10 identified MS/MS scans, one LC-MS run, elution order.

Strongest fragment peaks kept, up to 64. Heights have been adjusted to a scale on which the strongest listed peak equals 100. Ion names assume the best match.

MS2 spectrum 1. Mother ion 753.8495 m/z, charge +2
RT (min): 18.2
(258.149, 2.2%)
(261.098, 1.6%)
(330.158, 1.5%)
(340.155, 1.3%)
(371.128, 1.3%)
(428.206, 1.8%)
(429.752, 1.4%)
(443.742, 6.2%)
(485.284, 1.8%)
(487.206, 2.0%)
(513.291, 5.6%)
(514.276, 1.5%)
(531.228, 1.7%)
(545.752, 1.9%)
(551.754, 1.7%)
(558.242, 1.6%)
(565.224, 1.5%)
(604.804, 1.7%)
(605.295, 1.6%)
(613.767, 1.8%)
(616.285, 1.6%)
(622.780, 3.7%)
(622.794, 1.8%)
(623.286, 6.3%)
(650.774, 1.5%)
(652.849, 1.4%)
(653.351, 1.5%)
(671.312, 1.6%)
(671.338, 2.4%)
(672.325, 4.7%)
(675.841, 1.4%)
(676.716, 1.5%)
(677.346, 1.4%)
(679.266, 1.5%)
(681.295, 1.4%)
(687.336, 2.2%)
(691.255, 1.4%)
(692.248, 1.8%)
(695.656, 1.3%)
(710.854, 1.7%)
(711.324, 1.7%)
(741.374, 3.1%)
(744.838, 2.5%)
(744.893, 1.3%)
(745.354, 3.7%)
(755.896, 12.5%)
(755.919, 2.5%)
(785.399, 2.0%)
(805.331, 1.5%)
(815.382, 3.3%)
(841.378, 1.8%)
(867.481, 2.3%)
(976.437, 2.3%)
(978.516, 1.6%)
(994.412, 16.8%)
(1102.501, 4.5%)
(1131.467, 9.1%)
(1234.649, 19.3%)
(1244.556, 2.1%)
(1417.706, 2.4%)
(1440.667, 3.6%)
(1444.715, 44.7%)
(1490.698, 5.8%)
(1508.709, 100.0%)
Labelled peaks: y8 = 994.412, y9 = 1131.467, y10 = 1244.556, y10(2+) = 622.780, y11(2+) = 672.325, b4 = 513.291, b5 = 687.336, b6 = 815.382, b9 = 1102.501, b9(2+) = 551.754, b10(2+) = 616.285, y2-H2O = 258.149, y10-H2O(2+) = 613.767, parent-H2O(2+) = 744.838
Assignment: YVLHC[+71.0371]QGTEEEK
ID confidence: secure, 99%

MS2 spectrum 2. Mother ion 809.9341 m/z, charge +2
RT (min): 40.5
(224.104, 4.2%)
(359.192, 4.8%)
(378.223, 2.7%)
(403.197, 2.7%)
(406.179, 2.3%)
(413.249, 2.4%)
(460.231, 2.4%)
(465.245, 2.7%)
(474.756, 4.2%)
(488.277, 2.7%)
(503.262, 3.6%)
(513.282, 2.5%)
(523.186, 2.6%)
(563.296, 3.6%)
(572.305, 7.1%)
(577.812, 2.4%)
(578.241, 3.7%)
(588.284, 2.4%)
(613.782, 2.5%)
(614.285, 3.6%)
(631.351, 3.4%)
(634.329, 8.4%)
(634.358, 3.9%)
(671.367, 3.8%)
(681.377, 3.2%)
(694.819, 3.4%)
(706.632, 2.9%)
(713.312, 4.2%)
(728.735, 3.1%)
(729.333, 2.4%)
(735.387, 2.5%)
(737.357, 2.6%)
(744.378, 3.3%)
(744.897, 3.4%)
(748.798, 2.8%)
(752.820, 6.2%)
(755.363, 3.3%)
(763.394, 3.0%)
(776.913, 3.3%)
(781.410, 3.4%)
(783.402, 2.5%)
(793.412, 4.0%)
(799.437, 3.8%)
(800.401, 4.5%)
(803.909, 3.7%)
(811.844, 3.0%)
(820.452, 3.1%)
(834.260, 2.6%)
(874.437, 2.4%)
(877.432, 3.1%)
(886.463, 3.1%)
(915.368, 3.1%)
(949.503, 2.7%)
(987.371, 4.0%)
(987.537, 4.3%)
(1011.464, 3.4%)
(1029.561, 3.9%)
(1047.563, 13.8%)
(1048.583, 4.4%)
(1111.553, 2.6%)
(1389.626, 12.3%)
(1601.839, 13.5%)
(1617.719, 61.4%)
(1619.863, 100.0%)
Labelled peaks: y6 = 634.329, y8 = 820.452, y9(2+) = 474.756, y10 = 1047.563, b3 = 359.192, b5 = 572.305, b6 = 671.367, b7 = 799.437, b8 = 886.463, y10-H2O = 1029.561, b7-H2O = 781.410
Assignment: TKENVVQSVTSVAEK
ID confidence: probable, 90%

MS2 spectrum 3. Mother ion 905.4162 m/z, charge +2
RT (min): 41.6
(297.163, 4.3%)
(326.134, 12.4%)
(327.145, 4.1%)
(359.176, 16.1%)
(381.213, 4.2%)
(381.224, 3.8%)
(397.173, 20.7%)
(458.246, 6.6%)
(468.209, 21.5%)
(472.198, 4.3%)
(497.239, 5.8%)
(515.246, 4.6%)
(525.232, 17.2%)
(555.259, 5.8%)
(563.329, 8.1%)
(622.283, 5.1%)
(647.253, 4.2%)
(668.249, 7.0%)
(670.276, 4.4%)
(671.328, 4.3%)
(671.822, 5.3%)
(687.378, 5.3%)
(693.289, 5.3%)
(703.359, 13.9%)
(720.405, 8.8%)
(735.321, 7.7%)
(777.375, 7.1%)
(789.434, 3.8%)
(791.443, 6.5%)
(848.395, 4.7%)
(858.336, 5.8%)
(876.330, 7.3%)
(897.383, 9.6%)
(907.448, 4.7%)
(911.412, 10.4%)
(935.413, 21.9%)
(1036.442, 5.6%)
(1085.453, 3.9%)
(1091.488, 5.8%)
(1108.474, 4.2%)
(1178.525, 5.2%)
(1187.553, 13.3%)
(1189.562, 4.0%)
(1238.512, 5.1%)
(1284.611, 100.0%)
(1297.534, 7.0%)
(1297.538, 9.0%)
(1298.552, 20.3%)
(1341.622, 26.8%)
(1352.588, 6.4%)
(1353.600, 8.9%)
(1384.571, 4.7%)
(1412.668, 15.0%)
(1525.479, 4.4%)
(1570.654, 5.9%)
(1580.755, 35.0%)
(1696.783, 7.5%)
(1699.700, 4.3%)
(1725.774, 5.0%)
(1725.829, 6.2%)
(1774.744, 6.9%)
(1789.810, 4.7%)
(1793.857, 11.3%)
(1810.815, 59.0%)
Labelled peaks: y7 = 703.359, y11 = 1178.525, y12 = 1352.588, b3 = 359.176, b4 = 458.246, b8 = 1036.442, y12+i = 1353.600
Assignment: C[+71.0371]ALVC[+71.0371]EC[+71.0371]TAPESVSGK
ID confidence: probable, 90%

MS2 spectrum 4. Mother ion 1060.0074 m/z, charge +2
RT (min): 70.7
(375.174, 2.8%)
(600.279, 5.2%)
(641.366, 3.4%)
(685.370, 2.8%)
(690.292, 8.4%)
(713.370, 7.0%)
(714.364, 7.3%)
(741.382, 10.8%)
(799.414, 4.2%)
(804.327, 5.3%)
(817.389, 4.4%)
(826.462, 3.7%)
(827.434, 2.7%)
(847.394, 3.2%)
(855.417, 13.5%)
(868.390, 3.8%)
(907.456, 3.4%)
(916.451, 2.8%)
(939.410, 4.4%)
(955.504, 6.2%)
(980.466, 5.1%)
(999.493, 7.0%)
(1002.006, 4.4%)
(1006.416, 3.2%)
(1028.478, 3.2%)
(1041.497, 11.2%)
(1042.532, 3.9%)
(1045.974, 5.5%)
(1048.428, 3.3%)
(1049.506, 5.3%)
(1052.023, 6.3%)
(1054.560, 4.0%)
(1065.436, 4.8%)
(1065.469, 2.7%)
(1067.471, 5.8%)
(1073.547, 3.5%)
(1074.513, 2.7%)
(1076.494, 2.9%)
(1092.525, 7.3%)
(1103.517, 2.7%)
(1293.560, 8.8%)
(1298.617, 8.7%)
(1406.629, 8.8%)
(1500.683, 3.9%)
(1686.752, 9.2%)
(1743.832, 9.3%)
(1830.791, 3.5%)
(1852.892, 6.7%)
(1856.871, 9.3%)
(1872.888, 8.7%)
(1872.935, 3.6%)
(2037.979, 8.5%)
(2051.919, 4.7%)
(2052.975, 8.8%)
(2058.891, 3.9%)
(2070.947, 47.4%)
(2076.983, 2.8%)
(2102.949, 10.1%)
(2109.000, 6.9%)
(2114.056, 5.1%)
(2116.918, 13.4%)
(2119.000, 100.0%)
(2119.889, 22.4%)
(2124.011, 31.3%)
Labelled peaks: y5 = 690.292, y6 = 804.327, y8 = 1065.436, y10 = 1293.560, y11 = 1406.629, y15 = 1872.888, b3 = 375.174, b5 = 600.279, b6 = 713.370, b7 = 826.462, b8 = 955.504, b9 = 1054.560, y8-NH3 = 1048.428, a6 = 685.370, parent = 2119.000
Assignment: VM[+15.9949]QPQILEVNFNPDC[+71.0371]ER
ID confidence: probable, 90%

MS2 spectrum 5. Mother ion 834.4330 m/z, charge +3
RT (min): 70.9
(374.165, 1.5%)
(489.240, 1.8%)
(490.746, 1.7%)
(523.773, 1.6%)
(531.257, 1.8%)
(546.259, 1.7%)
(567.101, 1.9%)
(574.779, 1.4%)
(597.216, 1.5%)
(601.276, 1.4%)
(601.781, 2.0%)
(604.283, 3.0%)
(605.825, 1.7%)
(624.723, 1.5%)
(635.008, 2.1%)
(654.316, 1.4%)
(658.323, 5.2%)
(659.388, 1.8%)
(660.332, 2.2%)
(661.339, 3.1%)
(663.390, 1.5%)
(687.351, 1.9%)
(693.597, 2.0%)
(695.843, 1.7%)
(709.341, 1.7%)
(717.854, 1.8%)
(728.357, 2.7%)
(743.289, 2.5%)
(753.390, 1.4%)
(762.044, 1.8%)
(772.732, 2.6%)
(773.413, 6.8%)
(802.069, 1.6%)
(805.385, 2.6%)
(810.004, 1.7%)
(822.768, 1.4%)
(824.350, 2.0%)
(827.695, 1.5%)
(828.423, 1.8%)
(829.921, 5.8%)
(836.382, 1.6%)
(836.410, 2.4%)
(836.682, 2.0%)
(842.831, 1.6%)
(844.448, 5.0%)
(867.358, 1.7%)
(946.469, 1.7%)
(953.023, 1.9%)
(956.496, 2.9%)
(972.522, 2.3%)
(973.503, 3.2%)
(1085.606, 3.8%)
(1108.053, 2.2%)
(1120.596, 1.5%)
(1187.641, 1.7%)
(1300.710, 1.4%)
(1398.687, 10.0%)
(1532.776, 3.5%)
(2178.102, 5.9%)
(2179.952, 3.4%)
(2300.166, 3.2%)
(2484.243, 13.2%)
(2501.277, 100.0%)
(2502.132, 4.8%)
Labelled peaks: y5 = 660.332, y6 = 773.413, y7 = 844.448, y8 = 972.522, y9 = 1085.606, y18 = 2178.102, b7 = 824.350, b10(2+) = 601.781, b11(2+) = 658.323, b12-H2O = 1398.687, parent-H2O(3+) = 828.423, parent = 2501.277
Assignment: VSHEENQHLQLTIQALQDELR
ID confidence: probable, 90%

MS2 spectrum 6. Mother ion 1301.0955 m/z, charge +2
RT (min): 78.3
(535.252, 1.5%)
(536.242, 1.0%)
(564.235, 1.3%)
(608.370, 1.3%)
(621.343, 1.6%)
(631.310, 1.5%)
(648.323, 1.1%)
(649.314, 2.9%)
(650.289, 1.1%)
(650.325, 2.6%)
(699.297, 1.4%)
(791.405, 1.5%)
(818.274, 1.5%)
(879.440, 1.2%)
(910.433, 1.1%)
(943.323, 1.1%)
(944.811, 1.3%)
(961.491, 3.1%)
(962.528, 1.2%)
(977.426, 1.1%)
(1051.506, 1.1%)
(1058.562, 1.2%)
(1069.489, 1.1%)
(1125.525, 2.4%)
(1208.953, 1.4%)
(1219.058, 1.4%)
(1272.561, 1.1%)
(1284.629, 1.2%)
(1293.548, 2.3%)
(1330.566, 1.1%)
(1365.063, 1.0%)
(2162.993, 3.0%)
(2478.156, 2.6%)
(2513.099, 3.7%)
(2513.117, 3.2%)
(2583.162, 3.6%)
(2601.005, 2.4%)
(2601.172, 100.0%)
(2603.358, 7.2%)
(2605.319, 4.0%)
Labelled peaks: y5 = 535.252, y6 = 648.323, y9 = 961.491, y19 = 2162.993, y20(2+) = 1125.525, b5 = 536.242, b6 = 649.314, b6-H2O = 631.310, parent = 2601.172
Assignment: STYSPLPDDYNC[+71.0371]NVELALTSDGR
ID confidence: probable, 90%

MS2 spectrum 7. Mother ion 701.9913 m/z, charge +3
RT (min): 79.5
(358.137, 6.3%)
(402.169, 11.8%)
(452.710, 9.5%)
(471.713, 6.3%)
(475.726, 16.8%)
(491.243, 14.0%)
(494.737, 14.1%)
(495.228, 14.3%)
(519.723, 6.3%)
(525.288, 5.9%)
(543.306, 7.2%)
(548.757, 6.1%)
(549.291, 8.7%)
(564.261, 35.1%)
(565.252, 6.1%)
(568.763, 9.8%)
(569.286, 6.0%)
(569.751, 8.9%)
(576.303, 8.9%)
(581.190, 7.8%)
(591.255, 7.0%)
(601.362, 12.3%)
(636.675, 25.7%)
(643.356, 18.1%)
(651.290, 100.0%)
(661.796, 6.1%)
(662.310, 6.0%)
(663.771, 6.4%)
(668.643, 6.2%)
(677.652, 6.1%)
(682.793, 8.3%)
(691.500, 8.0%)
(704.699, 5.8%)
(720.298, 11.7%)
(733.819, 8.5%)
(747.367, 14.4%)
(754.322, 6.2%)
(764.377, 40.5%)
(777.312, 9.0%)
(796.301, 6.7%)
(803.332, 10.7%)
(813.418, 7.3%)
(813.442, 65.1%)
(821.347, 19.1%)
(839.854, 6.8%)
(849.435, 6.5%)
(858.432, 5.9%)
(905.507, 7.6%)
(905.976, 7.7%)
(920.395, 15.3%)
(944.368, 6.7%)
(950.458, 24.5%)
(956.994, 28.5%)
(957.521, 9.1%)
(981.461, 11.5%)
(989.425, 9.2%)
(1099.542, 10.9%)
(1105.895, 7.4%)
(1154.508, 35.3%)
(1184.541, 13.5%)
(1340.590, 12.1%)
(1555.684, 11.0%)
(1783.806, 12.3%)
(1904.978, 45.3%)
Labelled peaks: y4 = 564.261, y5 = 651.290, y6 = 764.377, y7 = 950.458, y7(2+) = 475.726, y9 = 1184.541, b5 = 591.255, b6 = 720.298, b7 = 821.347, b8 = 920.395, b10 = 1154.508, b11 = 1340.590, b7-H2O = 803.332, b7-H2O(2+) = 402.169, b9-H2O = 989.425, b9-H2O(2+) = 495.228, b10-H2O(2+) = 568.763, b11-H2O(2+) = 661.796
Assignment: RGDDFETVSFWLSNTC[+71.0371]R
ID confidence: secure, 99%

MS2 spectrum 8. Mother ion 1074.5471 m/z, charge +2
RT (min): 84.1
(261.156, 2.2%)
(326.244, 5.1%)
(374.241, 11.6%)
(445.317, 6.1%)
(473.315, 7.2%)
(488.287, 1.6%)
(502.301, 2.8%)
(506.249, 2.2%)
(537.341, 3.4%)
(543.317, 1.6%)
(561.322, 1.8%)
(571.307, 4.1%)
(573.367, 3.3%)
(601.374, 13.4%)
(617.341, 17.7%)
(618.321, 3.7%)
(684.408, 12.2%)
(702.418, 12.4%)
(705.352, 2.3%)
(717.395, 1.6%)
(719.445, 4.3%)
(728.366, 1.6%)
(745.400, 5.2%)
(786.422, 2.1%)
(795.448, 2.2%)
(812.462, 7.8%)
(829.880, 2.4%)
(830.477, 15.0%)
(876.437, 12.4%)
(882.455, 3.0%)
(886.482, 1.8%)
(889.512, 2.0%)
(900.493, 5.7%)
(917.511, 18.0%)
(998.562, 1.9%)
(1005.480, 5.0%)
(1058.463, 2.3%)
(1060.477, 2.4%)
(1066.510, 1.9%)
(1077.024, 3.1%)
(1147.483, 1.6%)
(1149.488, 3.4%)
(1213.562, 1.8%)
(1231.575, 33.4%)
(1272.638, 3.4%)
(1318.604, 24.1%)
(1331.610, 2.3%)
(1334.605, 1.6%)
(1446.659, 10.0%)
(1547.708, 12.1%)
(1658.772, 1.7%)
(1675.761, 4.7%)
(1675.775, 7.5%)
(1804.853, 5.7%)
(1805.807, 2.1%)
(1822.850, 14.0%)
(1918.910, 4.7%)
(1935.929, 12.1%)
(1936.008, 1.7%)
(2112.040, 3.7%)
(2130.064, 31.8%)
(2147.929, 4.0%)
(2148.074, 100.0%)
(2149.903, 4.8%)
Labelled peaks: y2 = 261.156, y3 = 374.241, y5 = 617.341, y6 = 745.400, y7 = 876.437, y8 = 1005.480, y10 = 1231.575, y11 = 1318.604, y12 = 1446.659, y13 = 1547.708, y14 = 1675.775, y15 = 1822.850, y16 = 1935.929, b3 = 326.244, b4 = 473.315, b5 = 601.374, b6 = 702.418, b7 = 830.477, b8 = 917.511, b11 = 1272.638, y6-NH3 = 728.366, y10-H2O = 1213.562, y14-NH3 = 1658.772, y14-NH3(2+) = 829.880, y15-H2O = 1804.853, y15-NH3 = 1805.807, y16-NH3 = 1918.910, b6-H2O = 684.408, b7-H2O = 812.462, b8-NH3 = 900.493, a4 = 445.317, a8 = 889.512, parent = 2148.074, internal LLFQ = 502.301
Assignment: VLLFQTQSPEEMQGWINK
ID confidence: secure, 99%

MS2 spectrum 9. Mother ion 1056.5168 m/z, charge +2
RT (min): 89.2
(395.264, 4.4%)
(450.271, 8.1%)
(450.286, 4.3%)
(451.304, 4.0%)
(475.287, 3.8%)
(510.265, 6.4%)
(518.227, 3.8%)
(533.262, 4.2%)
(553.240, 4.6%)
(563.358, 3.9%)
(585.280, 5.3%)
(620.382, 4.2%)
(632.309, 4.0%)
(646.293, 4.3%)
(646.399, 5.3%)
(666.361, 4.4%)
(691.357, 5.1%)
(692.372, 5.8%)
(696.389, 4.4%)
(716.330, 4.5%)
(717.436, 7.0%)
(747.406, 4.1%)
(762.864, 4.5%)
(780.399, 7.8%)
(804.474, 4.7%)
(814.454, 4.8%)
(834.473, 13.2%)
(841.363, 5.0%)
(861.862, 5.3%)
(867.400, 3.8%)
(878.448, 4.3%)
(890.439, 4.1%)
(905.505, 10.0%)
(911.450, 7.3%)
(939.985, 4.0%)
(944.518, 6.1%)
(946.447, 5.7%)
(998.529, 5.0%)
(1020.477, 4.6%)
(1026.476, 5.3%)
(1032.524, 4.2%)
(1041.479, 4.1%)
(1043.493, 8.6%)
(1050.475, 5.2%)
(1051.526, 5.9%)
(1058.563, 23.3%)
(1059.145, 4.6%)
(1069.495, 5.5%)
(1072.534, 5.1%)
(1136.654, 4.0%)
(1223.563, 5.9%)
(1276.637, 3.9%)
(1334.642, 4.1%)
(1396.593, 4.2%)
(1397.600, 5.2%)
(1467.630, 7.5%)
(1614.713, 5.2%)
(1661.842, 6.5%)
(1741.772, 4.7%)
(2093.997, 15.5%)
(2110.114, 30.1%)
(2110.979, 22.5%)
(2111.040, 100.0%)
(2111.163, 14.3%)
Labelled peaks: y6 = 691.357, y10 = 1050.475, y14 = 1396.593, y15 = 1467.630, y16 = 1614.713, y14+i = 1397.600
Assignment: GLTLLFASGDSGAGC[+71.0371]WSVSGR
ID confidence: probable, 90%

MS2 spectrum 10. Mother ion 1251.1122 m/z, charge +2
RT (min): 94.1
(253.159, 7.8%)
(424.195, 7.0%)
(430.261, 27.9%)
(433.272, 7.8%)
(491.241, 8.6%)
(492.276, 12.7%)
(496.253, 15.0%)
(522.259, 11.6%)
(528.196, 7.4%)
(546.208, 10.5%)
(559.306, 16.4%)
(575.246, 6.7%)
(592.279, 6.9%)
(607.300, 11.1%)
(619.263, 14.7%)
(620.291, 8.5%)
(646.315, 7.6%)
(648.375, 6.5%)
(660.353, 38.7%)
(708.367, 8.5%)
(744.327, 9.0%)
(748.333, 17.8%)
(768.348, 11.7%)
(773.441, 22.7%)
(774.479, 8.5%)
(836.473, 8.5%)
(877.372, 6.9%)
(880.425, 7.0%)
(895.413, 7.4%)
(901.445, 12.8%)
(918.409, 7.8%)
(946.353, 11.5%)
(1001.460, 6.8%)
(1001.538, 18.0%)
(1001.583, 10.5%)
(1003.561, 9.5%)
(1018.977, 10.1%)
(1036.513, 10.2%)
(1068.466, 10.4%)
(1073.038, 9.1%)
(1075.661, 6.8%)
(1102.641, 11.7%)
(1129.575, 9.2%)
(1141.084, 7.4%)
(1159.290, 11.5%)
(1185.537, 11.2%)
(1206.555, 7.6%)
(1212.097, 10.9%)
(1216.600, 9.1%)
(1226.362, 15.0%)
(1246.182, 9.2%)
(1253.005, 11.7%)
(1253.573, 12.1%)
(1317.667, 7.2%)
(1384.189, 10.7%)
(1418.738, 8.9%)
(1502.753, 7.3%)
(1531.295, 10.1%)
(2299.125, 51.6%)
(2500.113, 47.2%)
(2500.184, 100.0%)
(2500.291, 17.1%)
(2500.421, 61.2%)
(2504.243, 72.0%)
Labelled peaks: y4 = 430.261, y5 = 559.306, y6 = 660.353, y7 = 773.441, y9 = 1001.538, y20 = 2299.125, b10 = 1185.537, b6-H2O = 748.333, b7-H2O = 895.413
Assignment: TTC[+71.0371]LEFFSNATDVEVLTEPVSK
ID confidence: probable, 90%

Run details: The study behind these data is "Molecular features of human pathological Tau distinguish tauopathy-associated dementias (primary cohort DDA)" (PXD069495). The sample analysed here came from Homo sapiens. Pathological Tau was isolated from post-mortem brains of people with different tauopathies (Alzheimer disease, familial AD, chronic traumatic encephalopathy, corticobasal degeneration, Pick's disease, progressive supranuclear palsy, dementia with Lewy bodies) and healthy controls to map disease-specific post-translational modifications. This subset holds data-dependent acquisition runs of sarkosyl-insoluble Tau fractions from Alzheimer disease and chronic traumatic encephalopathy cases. The protease here was trypsin. Spectra were acquired on timsTOF Pro.